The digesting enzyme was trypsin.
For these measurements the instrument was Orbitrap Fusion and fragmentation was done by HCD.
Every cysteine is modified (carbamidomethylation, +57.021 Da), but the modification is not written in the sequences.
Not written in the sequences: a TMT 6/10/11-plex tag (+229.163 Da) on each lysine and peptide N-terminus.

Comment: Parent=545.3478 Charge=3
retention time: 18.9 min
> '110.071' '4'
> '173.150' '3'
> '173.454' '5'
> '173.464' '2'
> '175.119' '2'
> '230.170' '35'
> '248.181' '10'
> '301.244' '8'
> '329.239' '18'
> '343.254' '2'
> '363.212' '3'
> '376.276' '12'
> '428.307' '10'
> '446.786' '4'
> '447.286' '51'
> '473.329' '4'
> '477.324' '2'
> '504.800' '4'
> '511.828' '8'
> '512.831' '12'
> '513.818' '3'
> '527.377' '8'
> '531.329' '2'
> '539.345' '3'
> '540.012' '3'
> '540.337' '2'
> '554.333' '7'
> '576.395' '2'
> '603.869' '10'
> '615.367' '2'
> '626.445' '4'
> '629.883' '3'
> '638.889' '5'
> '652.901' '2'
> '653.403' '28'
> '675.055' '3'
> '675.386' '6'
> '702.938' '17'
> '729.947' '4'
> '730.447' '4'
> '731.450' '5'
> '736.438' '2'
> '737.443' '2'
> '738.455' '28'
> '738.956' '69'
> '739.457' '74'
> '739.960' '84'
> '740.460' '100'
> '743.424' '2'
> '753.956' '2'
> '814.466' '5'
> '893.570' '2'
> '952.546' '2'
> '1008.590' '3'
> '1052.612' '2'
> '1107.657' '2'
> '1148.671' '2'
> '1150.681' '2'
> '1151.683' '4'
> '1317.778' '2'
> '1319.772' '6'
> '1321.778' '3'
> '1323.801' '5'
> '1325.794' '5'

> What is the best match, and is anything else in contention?
VVVVDCKK
Confidence: 99%

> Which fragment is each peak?
230.170  cleaved tag
301.244  a1
329.239  b1
376.276  y1
428.307  b2
447.286  y3++
504.800  y4++
527.377  b3
539.345  parent-H2O+++
554.333  y5++
603.869  y6++
626.445  b4
629.883  b7++
653.403  y7++
893.570  y3
1008.590  y4
1107.657  y5

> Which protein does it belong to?
Mitochondrial import inner membrane translocase subunit TIM50 (TIMM50, Q3ZCQ8), residues 244 to 251.

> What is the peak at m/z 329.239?
m/z 329.239 is b1: the first residue (V), charge 1+.